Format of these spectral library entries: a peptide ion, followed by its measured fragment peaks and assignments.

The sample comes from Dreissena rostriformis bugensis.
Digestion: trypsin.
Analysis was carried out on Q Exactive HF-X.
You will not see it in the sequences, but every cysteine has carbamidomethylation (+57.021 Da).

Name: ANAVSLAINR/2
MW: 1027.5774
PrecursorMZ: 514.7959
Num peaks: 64
101.071 154
102.055 216
104.053 78
110.072 327
115.086 79
120.081 626
129.102 640
130.086 170
133.042 97
136.076 480
141.066 124
141.102 78
143.118 131
147.112 270
158.093 113 a2
159.077 87
159.091 123
169.061 125 b2-NH3
169.133 117
171.113 124
173.056 114
173.128 134
175.119 602 y1
183.113 81
183.149 224
185.165 152
186.088 657 b2
187.145 169
197.129 313
199.108 83
199.144 90
199.180 133
200.140 83
201.123 279
210.025 218
211.144 429
212.103 126
213.160 129
213.849 103
215.139 106
233.165 108
240.134 107
244.166 131
246.128 80
257.124 413 b3
271.177 103
288.202 117
296.197 288
310.213 431
311.172 219
381.285 187
401.241 260
409.281 206
473.281 236 y4
586.370 174 y5
596.325 144
600.379 121
673.399 999 y6
686.863 76
687.356 103
767.364 147
772.467 360 y7
843.510 341 y8
855.385 99
Reliability: highly likely, 95%

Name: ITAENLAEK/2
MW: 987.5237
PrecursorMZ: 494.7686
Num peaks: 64
101.071 104
102.055 177 Imm-E
104.053 68
110.072 325
114.055 81
116.071 114
120.081 269
129.066 56
129.102 999 y1-H2O
130.087 191 y1-NH3
136.076 114
142.122 54
147.113 311 y1
167.118 65
169.061 62
169.097 104
175.119 194
179.048 68
183.149 153
186.088 96
186.124 56
187.144 117 a2
195.087 53
197.129 56 b2-H2O
201.123 51
211.118 55
211.145 57
215.141 114 b2
226.118 64
239.115 182
244.165 73
246.182 85
252.134 167
268.166 94 b3-H2O
297.120 78
312.119 72
325.188 70
332.127 52
375.238 82
383.192 81
414.272 290
448.214 165
453.282 52
485.284 51
485.782 73
527.355 60
559.244 165
574.311 138 y5
577.260 214
630.281 56
652.416 90
703.360 54 y6
727.438 105
728.441 249
742.400 91
745.342 107
749.467 311
773.342 55
774.400 152 y7
840.473 51
841.461 53
859.480 235
874.389 125
875.438 125 y8
Reliability: highly likely, 85%
Other possibilities: LTAEIENAK, less likely, 10%